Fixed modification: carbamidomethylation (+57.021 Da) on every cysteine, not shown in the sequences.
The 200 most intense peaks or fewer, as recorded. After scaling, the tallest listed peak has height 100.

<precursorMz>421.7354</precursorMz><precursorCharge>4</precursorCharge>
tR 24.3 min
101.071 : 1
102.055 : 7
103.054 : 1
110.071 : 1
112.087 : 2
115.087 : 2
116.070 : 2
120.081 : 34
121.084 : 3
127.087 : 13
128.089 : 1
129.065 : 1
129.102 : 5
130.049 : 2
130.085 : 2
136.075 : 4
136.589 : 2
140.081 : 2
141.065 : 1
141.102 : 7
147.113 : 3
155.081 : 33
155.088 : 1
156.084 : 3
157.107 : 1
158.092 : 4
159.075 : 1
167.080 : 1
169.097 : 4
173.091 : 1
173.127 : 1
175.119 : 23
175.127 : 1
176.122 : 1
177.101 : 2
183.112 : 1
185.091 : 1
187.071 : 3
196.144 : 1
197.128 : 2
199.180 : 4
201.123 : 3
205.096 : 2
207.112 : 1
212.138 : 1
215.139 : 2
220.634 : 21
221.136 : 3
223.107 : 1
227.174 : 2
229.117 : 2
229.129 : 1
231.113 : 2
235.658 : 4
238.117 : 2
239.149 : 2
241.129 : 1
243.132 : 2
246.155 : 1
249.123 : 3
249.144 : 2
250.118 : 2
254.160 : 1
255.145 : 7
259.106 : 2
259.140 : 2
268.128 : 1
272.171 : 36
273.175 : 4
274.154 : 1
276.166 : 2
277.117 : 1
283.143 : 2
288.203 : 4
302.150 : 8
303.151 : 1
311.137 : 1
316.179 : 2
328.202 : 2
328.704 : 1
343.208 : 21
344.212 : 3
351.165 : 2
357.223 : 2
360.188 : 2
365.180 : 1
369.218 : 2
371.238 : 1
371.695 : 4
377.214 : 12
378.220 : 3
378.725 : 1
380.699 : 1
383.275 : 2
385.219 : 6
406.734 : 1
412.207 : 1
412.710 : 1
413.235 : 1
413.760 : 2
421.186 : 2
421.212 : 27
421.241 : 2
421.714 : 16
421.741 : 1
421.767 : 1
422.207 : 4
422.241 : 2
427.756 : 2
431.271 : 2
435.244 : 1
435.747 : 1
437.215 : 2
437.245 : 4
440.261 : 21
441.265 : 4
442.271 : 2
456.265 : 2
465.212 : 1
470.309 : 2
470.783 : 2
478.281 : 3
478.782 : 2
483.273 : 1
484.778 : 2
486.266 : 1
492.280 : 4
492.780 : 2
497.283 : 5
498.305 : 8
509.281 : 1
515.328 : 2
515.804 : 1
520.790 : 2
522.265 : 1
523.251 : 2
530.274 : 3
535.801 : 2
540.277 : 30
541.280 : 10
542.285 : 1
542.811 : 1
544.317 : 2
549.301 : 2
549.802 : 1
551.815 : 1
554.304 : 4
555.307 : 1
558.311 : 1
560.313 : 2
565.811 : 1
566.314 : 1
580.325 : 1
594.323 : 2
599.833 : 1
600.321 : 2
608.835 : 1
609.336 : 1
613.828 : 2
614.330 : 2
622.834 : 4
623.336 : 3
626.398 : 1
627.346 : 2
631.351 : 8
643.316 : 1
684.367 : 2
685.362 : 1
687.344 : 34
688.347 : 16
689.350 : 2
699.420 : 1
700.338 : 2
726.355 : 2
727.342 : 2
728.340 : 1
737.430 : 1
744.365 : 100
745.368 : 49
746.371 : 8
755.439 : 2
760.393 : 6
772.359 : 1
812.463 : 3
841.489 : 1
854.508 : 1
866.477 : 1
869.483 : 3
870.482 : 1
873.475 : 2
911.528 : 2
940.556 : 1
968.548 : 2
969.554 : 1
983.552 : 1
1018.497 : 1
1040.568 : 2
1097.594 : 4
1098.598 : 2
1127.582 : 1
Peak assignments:
175.12 → y1 +R
272.17 → y2 +P
136.59 → y2 2+
343.21 → y3 +A
440.26 → y4 +P
220.63 → y4 2+
497.28 → y5 +G
249.14 → y5 2+
554.30 → y6 +G
227.17 → b2 +LI
383.28 → b3 +R
498.31 → b4 +D
626.40 → b5 +K
755.44 → b6 +E
854.51 → b7 +V
427.76 → b7 2+
983.55 → b8 +E
492.28 → b8 2+
565.81 → b9 2+ +F
594.32 → b10 2+ +G
622.83 → b11 2+ +G
157.11 → y1-H2O
158.09 → y1-NH3
254.16 → y2-H2O
255.15 → y2-NH3
737.43 → b6-H2O
369.22 → b6-H2O 2+
483.27 → b8-H2O 2+
613.83 → b11-H2O 2+
199.18 → a2
470.31 → a4
385.22 → int. IRD
102.06 → E immonium
112.09 → R-NH3 immonium
120.08 → F immonium
121.08 → F immonium 13C
176.12 → y1 13C
221.14 → y4 2+ 13C
273.18 → y2 13C
344.21 → y3 13C
441.27 → y4 13C
492.78 → b8 2+ 13C
555.31 → y6 13C
566.31 → b9 2+ 13C
614.33 → b11-H2O 2+ 13C
623.34 → b11 2+ 13C
Proposed peptide: LIRDKEVEFGGPAPR
Assignment confidence: 0.99
Theoretical neutral mass: 1682.9104 Da
Explained intensity: 30%
Bonds covered: 13 of 14
Taxon: Homo sapiens
Order taken from the database: none

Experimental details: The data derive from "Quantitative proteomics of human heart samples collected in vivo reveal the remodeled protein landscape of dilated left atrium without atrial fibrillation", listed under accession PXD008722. Species sampled: Homo sapiens. Sample conditions: material: right atrium biopsy; clinical group: mitral valve regurgitation; fraction: 11. Protease: trypsin. The fragmentation method was HCD, and the measurements were made on Q Exactive.